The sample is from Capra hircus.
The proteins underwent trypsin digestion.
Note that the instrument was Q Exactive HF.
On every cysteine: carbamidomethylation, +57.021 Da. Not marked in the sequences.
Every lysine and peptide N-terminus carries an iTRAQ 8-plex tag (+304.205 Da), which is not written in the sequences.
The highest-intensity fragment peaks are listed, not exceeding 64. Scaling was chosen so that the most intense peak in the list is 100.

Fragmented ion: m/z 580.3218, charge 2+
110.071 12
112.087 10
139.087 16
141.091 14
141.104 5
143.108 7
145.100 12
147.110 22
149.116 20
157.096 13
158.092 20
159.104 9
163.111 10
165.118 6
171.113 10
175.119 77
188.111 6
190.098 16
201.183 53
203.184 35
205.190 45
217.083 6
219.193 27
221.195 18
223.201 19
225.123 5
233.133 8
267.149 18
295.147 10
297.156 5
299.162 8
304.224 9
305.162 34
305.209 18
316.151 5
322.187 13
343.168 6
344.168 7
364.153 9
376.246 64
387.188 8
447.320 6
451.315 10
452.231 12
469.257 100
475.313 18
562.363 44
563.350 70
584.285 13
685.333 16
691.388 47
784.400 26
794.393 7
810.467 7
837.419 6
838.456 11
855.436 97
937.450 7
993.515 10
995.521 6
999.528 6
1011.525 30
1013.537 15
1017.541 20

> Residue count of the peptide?
Its length is 7 residues.

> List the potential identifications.
AVTDFFR - 0.99

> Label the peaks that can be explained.
112.087 → imm(R-NH3)
158.092 → y1-NH3
175.119 → y1
305.162 → y2-NH3
316.151 → int(VTD)
322.187 → y2
343.168 → y5++
376.246 → b1
447.320 → a2
452.231 → y3-NH3
469.257 → y3
475.313 → b2
584.285 → y4
685.333 → y5
691.388 → b4
784.400 → y6
810.467 → a5
838.456 → b5

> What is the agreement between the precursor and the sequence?
With a calculated m/z of 580.3243, the error comes to -4.3 ppm.